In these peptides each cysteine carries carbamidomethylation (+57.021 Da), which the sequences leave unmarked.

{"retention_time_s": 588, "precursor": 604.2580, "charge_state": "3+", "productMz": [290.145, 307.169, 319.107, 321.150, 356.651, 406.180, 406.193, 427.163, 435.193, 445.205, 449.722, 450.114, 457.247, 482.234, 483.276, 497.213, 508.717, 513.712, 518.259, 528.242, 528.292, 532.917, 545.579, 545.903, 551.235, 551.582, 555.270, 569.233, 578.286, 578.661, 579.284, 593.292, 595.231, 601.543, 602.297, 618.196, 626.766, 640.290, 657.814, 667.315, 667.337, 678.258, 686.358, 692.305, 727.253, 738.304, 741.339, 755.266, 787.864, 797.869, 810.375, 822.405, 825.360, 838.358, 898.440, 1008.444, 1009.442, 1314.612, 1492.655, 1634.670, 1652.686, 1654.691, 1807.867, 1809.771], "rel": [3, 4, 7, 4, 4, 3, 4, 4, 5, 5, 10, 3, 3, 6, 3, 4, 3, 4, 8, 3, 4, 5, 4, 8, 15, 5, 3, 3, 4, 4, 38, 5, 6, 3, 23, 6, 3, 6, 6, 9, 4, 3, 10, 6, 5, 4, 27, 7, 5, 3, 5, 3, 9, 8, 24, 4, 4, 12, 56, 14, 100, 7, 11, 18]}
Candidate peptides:
- SACCEPAHPDGTAGPGAR	90%
Modifications: only the fixed ones | Matched intensity: 47% | Bond coverage: 8 of 17 | Protein's organism: Mus musculus | Measured neutral mass: 1809.752 Da | Stretches of unproven order: S1-A2, C4-E5, P6-A7, P9-D10, G11-T12, G14-R18
Annotation: b3 (319.107), y10++ (449.722), int. CCE (450.114), y5 (457.247), y11++ (518.259), y6 (528.292), y13-H2O++ (593.292), y13++ (602.297), y14-H2O++ (657.814), y8 (686.358), y10 (898.440), y14-H2O (1314.612), y15 (1492.655), y16-H2O (1634.670), y16 (1652.686)

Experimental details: The biological material was derived from Mus musculus. Cell lysis, YBX1 immunoprecipitation, SDS-PAGE, in-gel reduction (DTT), alkylation (iodoacetamide) and trypsin digestion, peptide extraction with acetonitrile/formic acid; LC-MS/MS on Q Exactive HF. The sample: material: bone marrow myeloma cells; treatment: immunoprecipitation with anti-YBX1 antibody; extract: YBX1 immunoprecipitate, in-gel trypsin digest. Digest: trypsin. Fragmentation: CID; instrument: Q Exactive HF.